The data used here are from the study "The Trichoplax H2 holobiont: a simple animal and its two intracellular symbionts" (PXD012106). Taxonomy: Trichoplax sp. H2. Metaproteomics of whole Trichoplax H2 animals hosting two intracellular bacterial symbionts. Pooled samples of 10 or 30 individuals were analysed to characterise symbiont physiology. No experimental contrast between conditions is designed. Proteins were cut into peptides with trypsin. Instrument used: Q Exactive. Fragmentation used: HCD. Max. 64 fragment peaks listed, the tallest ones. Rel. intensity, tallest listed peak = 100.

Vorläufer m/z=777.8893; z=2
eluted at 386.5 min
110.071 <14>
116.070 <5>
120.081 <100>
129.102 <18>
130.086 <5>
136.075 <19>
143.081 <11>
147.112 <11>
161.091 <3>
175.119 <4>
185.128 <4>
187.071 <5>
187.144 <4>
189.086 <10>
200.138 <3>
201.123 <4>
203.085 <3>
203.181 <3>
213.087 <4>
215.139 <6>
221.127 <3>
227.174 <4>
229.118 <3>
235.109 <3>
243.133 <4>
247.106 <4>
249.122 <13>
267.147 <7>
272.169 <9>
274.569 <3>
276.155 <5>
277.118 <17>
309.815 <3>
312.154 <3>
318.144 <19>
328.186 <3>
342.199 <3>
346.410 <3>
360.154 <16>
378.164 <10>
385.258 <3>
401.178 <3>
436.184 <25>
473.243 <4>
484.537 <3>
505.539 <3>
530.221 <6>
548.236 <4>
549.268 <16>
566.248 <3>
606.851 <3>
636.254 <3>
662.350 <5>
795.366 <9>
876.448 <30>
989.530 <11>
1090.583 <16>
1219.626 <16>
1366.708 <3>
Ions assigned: 147.112 [y1 +K], 276.155 [y2 +E], 436.184 [y3 +C[+57.0215]], 549.268 [y4 +I], 662.350 [y5 +I], 876.448 [y7 +VD], 989.530 [y8 +L], 1090.583 [y9 +T], 1219.626 [y10 +E], 189.086 [b2 +ST], 566.248 [b5 +FET], 129.102 [y1-H2O], 130.086 [y1-NH3], 318.144 [b3-H2O], 548.236 [b5-H2O], 161.091 [a2], 187.144 [internal TL-CO], 201.123 [internal DI-CO], 215.139 [internal TL], 221.127 [internal TF-CO], 227.174 [internal II], 229.118 [internal DI], 249.122 [internal TF], 277.118 [internal FE], 328.186 [internal LVD], 342.199 [internal DII], 360.154 [internal TFE-H2O], 378.164 [internal TFE], 120.081 [imm(F)]
Best candidate: STFETLVDIIC[+57.0215]EK (99%)
Mods: carbamidomethylation on C11; Error: -0.4 ppm; Order not shown by the fragments: S1-T2, V7-D8